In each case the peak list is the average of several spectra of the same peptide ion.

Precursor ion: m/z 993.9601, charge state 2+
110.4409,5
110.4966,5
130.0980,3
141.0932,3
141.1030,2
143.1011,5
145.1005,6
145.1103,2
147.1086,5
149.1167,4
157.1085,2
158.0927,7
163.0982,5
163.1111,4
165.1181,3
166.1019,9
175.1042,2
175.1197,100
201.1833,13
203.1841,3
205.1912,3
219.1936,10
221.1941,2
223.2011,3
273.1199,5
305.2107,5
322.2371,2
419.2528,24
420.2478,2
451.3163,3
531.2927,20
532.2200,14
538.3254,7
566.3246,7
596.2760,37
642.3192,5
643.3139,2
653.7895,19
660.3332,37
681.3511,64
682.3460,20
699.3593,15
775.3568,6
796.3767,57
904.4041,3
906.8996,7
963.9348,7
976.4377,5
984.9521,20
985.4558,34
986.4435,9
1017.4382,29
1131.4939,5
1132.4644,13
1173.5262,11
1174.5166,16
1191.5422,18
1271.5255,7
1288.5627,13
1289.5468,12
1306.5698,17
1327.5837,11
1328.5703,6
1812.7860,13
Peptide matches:
  (itraq8)-NFDN(deam)MREDEGLADR (99%)
Mods: an iTRAQ 8-plex tag on the N-terminus and deamidation on N4
Molecular formula: C74[13C]7H127N24[15N]O31S
Monoisotopic mass: 1985.9056 Da
Share of listed intensity explained: 76%
Cleavages seen: 9 of 13
Protein: Alkyl hydroperoxide reductase C (ahpC, P0AE08)
Taxon: Escherichia coli
Stretches of unproven order: M5-R6, G10-D13
Peak assignments:
y1-H2O 157.1085
y1-NH3 158.0927
y1 175.1197
y2-NH3 273.1199
whole tag 305.2107
b1 419.2528
y5 531.2927
internal N(deam)MRE 532.2200
a2 538.3254
b2 566.3246
y10++ 596.2760
y6-H2O 642.3192
y6-NH3 643.3139
y11++ 653.7895
y6 660.3332
b3 681.3511
b3 isotope 682.3460
y7 775.3568
b4 796.3767
y8 904.4041
b13++ 906.8996
prec-H2O++ 984.9521
prec-NH3++ 985.4558
y10-H2O 1173.5262
y10-NH3 1174.5166
y10 1191.5422
y11-H2O 1288.5627
y11-NH3 1289.5468
y11 1306.5698
b8 1327.5837
b8 isotope 1328.5703
b13 1812.7860

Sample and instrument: Species of origin: Escherichia coli. Fragmentation by HCD.